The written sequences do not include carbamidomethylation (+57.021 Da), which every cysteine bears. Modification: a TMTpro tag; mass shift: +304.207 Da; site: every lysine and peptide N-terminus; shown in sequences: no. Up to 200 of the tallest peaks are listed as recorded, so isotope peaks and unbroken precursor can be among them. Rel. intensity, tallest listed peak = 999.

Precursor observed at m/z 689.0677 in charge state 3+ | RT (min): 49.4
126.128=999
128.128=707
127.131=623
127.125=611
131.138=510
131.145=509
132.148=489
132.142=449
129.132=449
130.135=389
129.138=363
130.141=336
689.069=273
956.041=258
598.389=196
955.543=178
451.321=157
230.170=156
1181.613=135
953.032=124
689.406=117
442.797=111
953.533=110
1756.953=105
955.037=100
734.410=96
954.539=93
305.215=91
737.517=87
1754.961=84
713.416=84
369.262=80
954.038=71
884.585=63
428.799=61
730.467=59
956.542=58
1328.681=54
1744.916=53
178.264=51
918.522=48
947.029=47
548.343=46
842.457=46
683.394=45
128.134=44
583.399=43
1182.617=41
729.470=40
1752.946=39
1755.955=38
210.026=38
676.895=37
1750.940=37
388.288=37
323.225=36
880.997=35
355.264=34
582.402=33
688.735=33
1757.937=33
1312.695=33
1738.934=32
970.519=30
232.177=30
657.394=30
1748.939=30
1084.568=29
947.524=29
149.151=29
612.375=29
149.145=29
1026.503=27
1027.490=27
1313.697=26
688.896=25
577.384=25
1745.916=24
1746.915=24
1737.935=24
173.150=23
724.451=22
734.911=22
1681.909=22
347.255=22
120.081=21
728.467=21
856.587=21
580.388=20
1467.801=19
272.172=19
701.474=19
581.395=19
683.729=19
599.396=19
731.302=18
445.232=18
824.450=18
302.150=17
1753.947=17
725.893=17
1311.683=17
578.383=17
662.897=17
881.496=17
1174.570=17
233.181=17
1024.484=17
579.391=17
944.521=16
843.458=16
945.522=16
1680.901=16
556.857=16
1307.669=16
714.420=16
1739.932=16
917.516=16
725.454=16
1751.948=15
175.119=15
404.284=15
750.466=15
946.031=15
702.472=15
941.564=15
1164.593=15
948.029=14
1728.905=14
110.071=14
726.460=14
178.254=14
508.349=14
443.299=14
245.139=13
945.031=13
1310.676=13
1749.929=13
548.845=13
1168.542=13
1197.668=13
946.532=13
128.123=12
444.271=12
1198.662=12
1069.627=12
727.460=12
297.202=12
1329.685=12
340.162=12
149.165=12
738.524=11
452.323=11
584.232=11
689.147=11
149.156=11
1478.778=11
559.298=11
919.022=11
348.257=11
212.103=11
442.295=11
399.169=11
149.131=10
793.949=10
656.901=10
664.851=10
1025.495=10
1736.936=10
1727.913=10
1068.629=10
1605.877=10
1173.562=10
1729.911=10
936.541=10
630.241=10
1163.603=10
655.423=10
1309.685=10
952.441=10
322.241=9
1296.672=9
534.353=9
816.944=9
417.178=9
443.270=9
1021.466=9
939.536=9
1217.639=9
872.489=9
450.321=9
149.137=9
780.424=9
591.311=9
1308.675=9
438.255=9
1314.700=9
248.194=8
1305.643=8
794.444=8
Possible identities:
  KFPNQEDFK - 99%
Modifications: only the fixed ones | Elemental formula: C77[13C]21H152N16[15N]6O25 | Mass error: -0.6 ppm | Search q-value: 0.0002 | Stretches of unproven order: none
Peak identities: 126.128 reporter ion, 128.128 reporter ion, 127.131 reporter ion, 127.125 reporter ion, 131.138 reporter ion, 131.145 reporter ion, 132.148 reporter ion, 132.142 reporter ion, 129.132 reporter ion, 130.135 reporter ion, 129.138 reporter ion, 130.141 reporter ion, 689.069 parent+++, 598.389 y2, 451.321 y1, 1181.613 y7, 689.406 parent+++ 13C, 442.797 b2++, 734.410 b7++, 305.215 tag ion, 737.517 b1, 713.416 y3, 369.262 b1++, 884.585 b2, 1328.681 y8, 548.343 b4++, 842.457 y4, 683.394 parent-NH3+++, 128.134 reporter ion, 1182.617 y7 13C, 676.895 b6++, 970.519 y5, 1084.568 y6, 612.375 b5++, 734.911 b7++ 13C, 120.081 Imm-F, 856.587 a2, 1467.801 b7, 683.729 parent-NH3+++ 13C, 599.396 y2 13C, 731.302 internal-PNQEDF, 824.450 y4-H2O, 725.893 b7-NH3++, 1311.683 y8-H2O 13C, 843.458 y4 13C, 714.420 y3 13C, 1164.593 y7-NH3, 443.299 b2++ 13C, 1310.676 y8-H2O, 548.845 b4++ 13C, 128.123 reporter ion, 1329.685 y8 13C, 340.162 internal-PNQ, 738.524 b1 13C, 452.323 y1 13C, 584.232 internal-PNQED, 664.851 y8++, 1163.603 y7-H2O, 591.311 y7++

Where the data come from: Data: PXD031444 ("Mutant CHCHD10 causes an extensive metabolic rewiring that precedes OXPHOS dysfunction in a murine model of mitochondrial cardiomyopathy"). Species sampled: Mus musculus. Conditions of this sample: material: heart. Digested with trypsin. Instrument: Orbitrap Fusion Lumos; fragmentation: HCD.